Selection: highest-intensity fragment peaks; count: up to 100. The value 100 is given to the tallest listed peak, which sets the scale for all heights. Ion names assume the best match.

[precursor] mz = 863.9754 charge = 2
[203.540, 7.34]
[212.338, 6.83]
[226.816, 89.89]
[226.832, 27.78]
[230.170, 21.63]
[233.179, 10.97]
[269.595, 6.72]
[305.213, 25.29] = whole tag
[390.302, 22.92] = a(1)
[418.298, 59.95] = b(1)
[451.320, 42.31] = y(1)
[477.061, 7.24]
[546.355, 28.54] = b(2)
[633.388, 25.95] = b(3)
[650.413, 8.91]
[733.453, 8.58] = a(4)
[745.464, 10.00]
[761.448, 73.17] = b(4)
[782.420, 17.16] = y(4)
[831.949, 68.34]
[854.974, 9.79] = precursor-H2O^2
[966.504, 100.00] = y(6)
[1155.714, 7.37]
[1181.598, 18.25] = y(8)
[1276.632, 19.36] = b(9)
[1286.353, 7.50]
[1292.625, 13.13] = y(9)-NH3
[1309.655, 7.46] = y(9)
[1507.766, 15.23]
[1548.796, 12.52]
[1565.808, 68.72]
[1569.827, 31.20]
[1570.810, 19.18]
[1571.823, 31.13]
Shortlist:
1. (+304.21)-IQSQPSSEDK(+304.21) 0.99
Chemical formula: C61[13C]14H125N15[15N]4O26 | Precursor mass error: -1.8 ppm | Bonds covered: 6 of 9 | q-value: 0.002 | Protein: Pkn protein (pkn, Q6MIK7) | Residues: 324-333 | Order not fixed by the main ion series: P5-S6, S7-D9

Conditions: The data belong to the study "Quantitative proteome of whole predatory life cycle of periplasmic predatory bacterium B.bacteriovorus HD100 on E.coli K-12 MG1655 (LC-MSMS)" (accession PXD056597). Species: Bdellovibrio bacteriovorus HD100. Sample details: strain: HD100 and K-12 MG1655; material: cell pellet; genotype: wild type; medium: Ca/HEPES buffer. Protease used: trypsin. Run on Orbitrap Fusion Lumos.